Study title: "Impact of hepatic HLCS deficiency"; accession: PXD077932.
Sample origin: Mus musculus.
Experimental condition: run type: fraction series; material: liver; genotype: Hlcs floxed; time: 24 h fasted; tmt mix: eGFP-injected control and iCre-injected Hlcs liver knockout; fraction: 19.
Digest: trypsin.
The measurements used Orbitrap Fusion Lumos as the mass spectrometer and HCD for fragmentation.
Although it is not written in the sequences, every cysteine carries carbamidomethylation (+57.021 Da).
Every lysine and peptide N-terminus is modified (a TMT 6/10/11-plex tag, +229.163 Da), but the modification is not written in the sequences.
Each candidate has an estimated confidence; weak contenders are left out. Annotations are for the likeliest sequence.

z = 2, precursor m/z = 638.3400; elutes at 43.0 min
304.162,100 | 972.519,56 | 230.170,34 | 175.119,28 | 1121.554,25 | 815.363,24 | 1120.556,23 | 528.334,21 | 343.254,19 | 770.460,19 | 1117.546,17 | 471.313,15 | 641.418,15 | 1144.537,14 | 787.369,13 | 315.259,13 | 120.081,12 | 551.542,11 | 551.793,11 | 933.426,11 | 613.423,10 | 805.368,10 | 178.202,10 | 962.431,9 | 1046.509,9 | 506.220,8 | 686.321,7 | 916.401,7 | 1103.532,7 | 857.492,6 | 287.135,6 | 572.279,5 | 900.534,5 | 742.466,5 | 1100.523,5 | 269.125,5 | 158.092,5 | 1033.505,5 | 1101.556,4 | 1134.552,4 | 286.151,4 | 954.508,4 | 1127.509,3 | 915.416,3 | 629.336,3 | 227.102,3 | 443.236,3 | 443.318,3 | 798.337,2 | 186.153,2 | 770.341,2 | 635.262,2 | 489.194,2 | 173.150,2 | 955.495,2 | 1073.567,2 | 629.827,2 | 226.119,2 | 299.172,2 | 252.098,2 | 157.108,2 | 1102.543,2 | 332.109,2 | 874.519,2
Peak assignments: 175.119 = y(1), 304.162 = y(2), 506.220 = y(4), 635.262 = y(5), 805.368 = y(7), 933.426 = y(8), 343.254 = b(1), 471.313 = b(2), 528.334 = b(3), 641.418 = b(4), 770.460 = b(5), 857.492 = b(6), 972.519 = b(7), 1101.556 = b(8), 157.108 = y(1)-18, 158.092 = y(1)-17, 286.151 = y(2)-18, 287.135 = y(2)-17, 489.194 = y(4)-17, 915.416 = y(8)-18, 916.401 = y(8)-17, 954.508 = b(7)-18, 955.495 = b(7)-17, 315.259 = a(1), 443.318 = a(2), 613.423 = a(4), 742.466 = a(5), 1073.567 = a(8), 629.336 = parent-18^2+, 629.827 = parent-17^2+, 299.172 = QGL internal, 332.109 = ESD internal, 230.170 = cleaved tag
Best match: LQGLESDER
Confidence: 99%
Modified residues: only the fixed ones
Theoretical neutral mass: 1274.6669 Da
Share of listed intensity explained: 63%
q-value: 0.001
Protein: Peroxiredoxin-4 (Prdx4, O08807)
Protein's organism: Mus musculus
Neutral mass: 1274.665 Da
Stretches of unproven order: none